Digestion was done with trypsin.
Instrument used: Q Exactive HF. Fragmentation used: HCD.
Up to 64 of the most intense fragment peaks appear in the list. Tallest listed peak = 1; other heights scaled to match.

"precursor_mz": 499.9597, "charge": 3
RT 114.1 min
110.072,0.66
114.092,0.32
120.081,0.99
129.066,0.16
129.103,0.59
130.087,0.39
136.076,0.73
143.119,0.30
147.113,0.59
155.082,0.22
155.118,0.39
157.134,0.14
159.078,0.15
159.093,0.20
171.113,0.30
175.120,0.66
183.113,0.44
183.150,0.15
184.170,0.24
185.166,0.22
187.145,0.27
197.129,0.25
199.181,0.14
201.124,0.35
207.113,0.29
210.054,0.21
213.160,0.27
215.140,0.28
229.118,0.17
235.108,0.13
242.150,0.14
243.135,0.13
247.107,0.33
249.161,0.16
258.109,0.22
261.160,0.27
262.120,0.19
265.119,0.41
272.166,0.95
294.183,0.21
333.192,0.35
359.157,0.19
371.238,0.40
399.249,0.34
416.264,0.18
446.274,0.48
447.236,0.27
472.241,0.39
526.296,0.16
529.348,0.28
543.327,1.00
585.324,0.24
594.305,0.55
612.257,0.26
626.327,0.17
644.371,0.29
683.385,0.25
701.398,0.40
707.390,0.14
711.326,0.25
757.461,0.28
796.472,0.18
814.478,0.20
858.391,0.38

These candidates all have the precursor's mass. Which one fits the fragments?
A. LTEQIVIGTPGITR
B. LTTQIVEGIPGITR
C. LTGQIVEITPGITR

The answer is A. b and y ions with a match: 10 for A, 5 for B and 7 for C.

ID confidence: high
Annotation:
m/z 543.327: y5
m/z 272.166: y5++
m/z 175.120: y1
m/z 446.274: y4
m/z 701.398: y7
m/z 371.238: y3-H2O
m/z 472.241: b4
m/z 644.371: y6
m/z 215.140: b2
m/z 187.145: a2
m/z 683.385: y7-H2O
m/z 197.129: b2-H2O
m/z 585.324: b5
m/z 814.478: y8
m/z 359.157: internal-TEQ
m/z 796.472: y8-H2O
m/z 526.296: y5-NH3